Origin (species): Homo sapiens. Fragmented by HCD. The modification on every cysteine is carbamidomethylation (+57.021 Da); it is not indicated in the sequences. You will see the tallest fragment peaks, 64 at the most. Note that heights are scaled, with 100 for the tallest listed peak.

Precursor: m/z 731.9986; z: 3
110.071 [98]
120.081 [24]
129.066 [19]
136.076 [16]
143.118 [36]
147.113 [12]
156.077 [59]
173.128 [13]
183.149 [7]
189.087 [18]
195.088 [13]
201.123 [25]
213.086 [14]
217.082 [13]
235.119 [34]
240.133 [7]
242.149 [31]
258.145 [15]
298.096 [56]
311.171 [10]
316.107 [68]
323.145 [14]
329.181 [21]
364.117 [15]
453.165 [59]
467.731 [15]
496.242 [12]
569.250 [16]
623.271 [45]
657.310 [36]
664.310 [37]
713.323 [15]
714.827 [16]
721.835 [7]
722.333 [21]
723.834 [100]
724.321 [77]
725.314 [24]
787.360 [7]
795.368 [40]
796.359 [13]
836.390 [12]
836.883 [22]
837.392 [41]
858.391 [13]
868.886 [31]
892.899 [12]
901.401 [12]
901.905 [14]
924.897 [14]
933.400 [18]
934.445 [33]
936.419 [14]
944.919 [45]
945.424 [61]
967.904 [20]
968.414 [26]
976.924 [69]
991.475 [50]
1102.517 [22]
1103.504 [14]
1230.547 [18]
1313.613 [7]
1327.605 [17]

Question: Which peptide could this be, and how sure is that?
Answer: AGISEM[Oxidation]FEGHQGPITGIHCH [firm, 99%]

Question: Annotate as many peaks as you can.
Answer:
mz,ion
110.071,immonium H
724.321,y6
976.924,y17++
316.107,y2
945.424,y17-CH4SO++ iso1
453.165,y3
156.077,y1
298.096,y2-H2O
991.475,y9
623.271,y5
944.919,y17-CH4SO++
837.392,y15-CH4SO++ iso1
795.368,y14++
657.310,y12++
934.445,y8
242.149,b3
868.886,y15++
968.414,y17-NH3++
201.123,int(IS)
120.081,immonium F
836.883,y15-CH4SO++
1102.517,y10-NH3
329.181,b4
129.066,b2
189.087,int(SE-CO)
933.400,y16++
467.731,y8++
258.145,int(GIS)
364.117,int(SEM[Oxidation])
713.323,y13-NH3++
323.145,int(GHQ)
901.905,y16-CH4SO++ iso1
924.897,y16-NH3++
173.128,int(IS-CO)
195.088,int(GH)
217.082,int(SE)
901.401,y16-CH4SO++
496.242,y9++
311.171,b4-H2O
240.133,int(GIS-H2O)
721.835,y13++
1313.613,y12

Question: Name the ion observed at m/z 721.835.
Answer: m/z 721.835 is assigned as y13++, that is, the last 13 residues (EGHQGPITGIHCH), charge 2+.

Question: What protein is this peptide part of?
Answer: Cytoplasmic dynein 1 intermediate chain 2 (DYNC1I2, Q13409), residues 466 to 485.

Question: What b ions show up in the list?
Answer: b2, b3 and b4.

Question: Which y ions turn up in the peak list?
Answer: y1, y2, y3, y5, y6, y8, y9, y12, y13, y14, y15, y16 and y17.